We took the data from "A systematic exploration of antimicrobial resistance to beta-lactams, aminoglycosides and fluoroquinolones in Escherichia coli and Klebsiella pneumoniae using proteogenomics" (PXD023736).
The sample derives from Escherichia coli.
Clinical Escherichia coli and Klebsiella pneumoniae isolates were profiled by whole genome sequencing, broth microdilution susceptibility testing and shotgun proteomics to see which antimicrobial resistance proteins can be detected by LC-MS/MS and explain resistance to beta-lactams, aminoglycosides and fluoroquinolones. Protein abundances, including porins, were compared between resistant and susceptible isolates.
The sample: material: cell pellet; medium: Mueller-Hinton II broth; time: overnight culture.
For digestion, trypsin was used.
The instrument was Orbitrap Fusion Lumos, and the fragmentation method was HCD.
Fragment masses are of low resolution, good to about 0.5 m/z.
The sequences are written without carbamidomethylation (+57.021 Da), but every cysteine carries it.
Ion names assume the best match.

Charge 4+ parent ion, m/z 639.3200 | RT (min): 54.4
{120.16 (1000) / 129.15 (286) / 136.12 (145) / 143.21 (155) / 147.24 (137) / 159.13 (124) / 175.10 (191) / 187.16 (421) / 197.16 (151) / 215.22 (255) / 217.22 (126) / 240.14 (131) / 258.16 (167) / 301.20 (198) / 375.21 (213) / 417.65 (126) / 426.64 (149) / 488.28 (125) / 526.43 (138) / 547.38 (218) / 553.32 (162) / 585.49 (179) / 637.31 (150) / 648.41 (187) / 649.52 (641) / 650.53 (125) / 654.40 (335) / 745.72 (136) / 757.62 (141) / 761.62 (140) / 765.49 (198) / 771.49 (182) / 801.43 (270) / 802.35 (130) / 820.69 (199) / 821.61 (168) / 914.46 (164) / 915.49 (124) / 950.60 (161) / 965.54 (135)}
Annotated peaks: 175.10: y1; 553.32: y4; 654.40: y5; 801.43: y6; 914.46: y7; 301.20: b2; 585.49: b10^2+; 649.52: b11^2+; 771.49: b13^2+; 258.16: y2-H2O; 637.31: y5-NH3; 120.16: imm F; 136.12: imm Y; 802.35: y6 13C
Rank 1: HYTGTPVEHFQPFVLFTNYTR (prob. 0.90)
Modified residues: none
Formula: C121H168N30O32
Mass error: +2.7 ppm
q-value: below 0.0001
Protein: AMP nucleosidase (amn, P0AE13)
Protein positions: 188-208
Order not fixed by the main ion series: H1-Y2, T3-F10, P12-F13, N18-T20